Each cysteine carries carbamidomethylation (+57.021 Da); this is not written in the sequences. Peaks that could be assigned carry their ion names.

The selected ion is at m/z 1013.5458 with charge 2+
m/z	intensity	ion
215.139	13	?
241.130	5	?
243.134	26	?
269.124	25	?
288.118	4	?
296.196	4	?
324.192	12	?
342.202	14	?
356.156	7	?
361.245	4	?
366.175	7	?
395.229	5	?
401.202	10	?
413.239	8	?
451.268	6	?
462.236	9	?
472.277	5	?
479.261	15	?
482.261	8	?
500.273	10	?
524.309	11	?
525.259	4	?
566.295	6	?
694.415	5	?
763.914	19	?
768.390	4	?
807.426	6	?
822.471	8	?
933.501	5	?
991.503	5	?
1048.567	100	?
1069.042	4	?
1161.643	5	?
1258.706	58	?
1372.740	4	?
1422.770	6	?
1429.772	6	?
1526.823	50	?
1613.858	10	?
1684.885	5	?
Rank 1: no peptide assigned

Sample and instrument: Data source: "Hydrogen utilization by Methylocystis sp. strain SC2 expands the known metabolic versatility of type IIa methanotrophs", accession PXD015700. Source species: Methylocystis hydrogenophila. Sample conditions: strain: SC2; material: cells. The sample was digested using trypsin. What were the spectra measured on? Q Exactive.